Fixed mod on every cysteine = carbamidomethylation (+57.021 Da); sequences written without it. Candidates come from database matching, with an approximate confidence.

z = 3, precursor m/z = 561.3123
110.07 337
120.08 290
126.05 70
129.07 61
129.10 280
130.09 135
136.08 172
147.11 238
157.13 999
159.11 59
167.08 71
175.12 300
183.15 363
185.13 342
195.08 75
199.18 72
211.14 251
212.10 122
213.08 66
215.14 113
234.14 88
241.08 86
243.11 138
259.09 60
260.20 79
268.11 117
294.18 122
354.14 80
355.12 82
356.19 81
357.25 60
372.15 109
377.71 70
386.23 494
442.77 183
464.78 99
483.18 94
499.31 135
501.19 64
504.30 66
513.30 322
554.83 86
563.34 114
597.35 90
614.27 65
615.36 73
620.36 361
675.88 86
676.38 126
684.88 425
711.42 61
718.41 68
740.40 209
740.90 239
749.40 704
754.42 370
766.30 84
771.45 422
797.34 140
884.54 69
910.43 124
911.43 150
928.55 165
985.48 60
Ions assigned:
  175.12 y1 +R
  771.45 y6
  386.23 y6 2+
  884.54 y7 +I
  442.77 y7 2+
  499.31 y8 2+ +L
  563.34 y9 2+ +Q
  620.36 y10 2+ +N
  684.88 y11 2+ +E
  749.40 y12 2+ +E
  185.13 b2 +AL
  377.71 y6-NH3 2+
  554.83 y9-NH3 2+
  675.88 y11-H2O 2+
  676.38 y11-NH3 2+
  740.40 y12-H2O 2+
  740.90 y12-NH3 2+
  157.13 a2
  183.15 internal IP-CO
  211.14 internal IP
  241.08 internal EE-H2O
  243.11 internal NQ
  259.09 internal EE
  356.19 internal NQL
Likeliest peptide: ALEENQLIPTELRR
ID confidence: 99%
Modified residues: none | Calculated mass: 1680.9159 Da | Explained intensity: 56% | Cleavages seen: 8 of 13 | Protein match: U3 small nucleolar ribonucleoprotein protein IMP4 (Imp4, Q8VHZ7) | Organism: Mus musculus | Precursor neutral mass: 1680.915 Da | Residues whose order the peaks leave open: A1-L2, P9-R13

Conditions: Origin (species): Mus musculus. Digestion of the proteins employed trypsin. Fragmentation: HCD; instrument: Orbitrap Exploris 480.